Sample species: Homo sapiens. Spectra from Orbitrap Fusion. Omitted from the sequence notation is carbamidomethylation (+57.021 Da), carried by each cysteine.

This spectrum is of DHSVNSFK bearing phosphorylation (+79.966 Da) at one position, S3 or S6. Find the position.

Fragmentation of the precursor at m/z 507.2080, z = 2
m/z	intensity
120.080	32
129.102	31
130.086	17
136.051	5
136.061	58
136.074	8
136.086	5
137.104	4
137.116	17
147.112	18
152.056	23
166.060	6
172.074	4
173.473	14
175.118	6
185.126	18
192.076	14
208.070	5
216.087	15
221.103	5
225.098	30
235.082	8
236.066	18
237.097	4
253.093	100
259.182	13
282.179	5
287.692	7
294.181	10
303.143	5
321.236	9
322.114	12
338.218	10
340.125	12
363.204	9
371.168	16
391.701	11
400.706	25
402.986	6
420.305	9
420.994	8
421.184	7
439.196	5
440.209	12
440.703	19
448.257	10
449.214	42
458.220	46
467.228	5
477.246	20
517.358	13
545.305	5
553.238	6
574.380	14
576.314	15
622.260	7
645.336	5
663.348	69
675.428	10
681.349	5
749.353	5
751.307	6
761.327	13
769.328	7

The modification is assigned to S6: DHSVNS[+79.9663]FK. Supporting ion data: b3 at 340.125, b4 at 439.196 and b5 at 553.238. Fit: S6, not S3.

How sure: near certain
Peak labels: 120.080 -> Imm-F, 129.102 -> y1-H2O, 130.086 -> y1-NH3, 147.112 -> y1, 225.098 -> a2, 235.082 -> b2-H2O, 253.093 -> b2, 294.181 -> y2, 322.114 -> b3-H2O, 340.125 -> b3, 363.204 -> y3-H3PO4, 400.706 -> y7-H3PO4^2, 421.184 -> b4-H2O, 439.196 -> b4, 458.220 -> p-H3PO4^2, 477.246 -> y4-H3PO4, 553.238 -> b5, 576.314 -> y5-H3PO4, 622.260 -> b6-H3PO4, 663.348 -> y6-H3PO4, 761.327 -> y6, 769.328 -> b7-H3PO4